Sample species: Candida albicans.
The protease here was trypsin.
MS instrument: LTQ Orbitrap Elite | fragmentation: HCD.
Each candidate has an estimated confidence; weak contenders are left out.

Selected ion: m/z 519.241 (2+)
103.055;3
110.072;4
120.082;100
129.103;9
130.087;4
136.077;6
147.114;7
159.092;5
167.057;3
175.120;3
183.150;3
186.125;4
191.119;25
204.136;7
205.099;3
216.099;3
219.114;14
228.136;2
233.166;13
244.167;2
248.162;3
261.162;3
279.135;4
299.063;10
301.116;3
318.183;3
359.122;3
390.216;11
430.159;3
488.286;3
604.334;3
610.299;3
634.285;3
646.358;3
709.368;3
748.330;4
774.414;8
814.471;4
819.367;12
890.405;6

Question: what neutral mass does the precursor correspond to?
1036.467 Da, obtained as 2 × (m/z − 1.00728).

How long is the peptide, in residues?
9 residues.

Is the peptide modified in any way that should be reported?
Negative.

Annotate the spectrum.
120.082 → immonium F
129.103 → y1-H2O
130.087 → y1-NH3
147.114 → y1
159.092 → immonium W
186.125 → y2-H2O
191.119 → a2
204.136 → y2
219.114 → b2
301.116 → int. AND
359.122 → int. NDE
390.216 → y3
430.159 → int. ANDE
634.285 → y5
748.330 → y6
819.367 → y7
890.405 → y8

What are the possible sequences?
* FAANDEWGK [0.99]

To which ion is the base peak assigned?
The ion observed at m/z 120.082 is immonium F. It represents the immonium ion of phenylalanine.

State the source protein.
Mitochondrial thiamine pyrophosphate carrier 1 (CAALFM_CR05480WA, A0A1D8PT04), residues 83 to 91.

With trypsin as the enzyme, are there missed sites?
None present.